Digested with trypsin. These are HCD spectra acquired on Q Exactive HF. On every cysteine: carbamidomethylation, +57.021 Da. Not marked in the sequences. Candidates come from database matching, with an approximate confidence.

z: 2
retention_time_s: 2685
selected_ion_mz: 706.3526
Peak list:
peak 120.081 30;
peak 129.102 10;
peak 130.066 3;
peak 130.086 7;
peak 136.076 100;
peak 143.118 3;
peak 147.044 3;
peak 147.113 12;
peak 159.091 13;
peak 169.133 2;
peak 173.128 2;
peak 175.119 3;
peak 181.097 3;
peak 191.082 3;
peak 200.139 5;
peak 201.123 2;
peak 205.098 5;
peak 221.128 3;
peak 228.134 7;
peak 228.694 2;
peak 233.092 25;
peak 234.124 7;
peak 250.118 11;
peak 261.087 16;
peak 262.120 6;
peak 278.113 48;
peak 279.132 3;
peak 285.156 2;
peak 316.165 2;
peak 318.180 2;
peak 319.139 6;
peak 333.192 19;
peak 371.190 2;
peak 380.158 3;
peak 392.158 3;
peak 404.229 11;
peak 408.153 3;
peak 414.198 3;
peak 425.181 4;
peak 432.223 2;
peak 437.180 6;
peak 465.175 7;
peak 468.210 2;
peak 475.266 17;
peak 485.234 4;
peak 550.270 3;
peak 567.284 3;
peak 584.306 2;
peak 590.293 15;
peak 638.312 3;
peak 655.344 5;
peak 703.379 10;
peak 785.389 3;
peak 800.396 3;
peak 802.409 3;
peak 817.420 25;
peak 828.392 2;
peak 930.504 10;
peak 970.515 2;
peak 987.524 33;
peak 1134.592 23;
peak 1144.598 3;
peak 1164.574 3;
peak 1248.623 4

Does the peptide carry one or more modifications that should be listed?
None to report.

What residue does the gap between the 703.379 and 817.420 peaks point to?
The observed gap, 114.041, agrees with the residue mass of asparagine (N), 114.043.

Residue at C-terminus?
Lysine, symbol K.

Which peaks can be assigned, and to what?
y(1) at 147.113 | y(2) at 333.192 | y(3) at 404.229 | y(4) at 475.266 | y(5) at 590.293 | y(6) at 703.379 | y(7) at 817.420 | y(8) at 930.504 | y(9) at 987.524 | y(10) at 1134.592 | b(2) at 278.113 | b(3) at 425.181 | y(1)-H2O at 129.102 | y(1)-NH3 at 130.086 | y(2)-NH3 at 316.165 | y(7)-NH3 at 800.396 | b(2)-NH3 at 261.087 | b(3)-NH3 at 408.153 | b(4)-NH3 at 465.175 | a(2) at 250.118 | int. LN-CO at 200.139 | int. FG at 205.098 | int. LN at 228.134 | int. NF-CO at 234.124 | int. NF at 262.120 | int. GLN at 285.156 | int. FGL at 318.180 | int. NFG at 319.139 | int. LDAA at 371.190 | int. NLDA at 414.198 | int. NFGL at 432.223 | immonium F at 120.081 | immonium Y at 136.076 | immonium W at 159.091

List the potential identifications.
YNFGLNLDAAWK (prob. 99%)

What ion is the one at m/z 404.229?
The peak at m/z 404.229 is y(3): the last 3 residues (AWK), charge 1+.

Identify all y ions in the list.
y1, y2, y3, y4, y5, y6, y7, y8, y9 and y10.